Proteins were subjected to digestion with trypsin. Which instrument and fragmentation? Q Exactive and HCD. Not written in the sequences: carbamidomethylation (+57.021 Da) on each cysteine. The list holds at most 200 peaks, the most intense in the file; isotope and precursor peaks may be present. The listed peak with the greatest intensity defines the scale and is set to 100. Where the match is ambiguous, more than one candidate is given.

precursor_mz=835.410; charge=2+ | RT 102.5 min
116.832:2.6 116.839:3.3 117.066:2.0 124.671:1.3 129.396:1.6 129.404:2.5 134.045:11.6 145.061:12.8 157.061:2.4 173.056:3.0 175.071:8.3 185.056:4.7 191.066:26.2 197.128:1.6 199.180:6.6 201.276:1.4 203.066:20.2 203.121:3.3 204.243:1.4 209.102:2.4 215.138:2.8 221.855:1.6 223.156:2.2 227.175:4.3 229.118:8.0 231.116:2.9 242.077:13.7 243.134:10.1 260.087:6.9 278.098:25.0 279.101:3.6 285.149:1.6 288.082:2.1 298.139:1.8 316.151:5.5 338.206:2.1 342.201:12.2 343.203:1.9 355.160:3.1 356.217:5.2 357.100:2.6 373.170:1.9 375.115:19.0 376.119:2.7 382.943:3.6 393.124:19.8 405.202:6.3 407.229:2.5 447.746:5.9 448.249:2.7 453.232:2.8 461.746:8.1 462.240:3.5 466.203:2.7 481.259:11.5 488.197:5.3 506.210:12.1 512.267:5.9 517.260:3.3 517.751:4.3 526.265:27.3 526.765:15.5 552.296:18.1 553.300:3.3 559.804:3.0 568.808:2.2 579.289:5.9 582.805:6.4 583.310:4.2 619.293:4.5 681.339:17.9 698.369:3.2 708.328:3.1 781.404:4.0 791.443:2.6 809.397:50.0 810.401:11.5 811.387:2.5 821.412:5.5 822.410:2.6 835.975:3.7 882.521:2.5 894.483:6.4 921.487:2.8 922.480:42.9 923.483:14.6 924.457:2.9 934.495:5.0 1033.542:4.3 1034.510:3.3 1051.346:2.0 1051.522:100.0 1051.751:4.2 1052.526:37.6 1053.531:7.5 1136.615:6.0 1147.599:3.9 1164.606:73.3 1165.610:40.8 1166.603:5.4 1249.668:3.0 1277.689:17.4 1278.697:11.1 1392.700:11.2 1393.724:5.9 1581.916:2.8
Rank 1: none found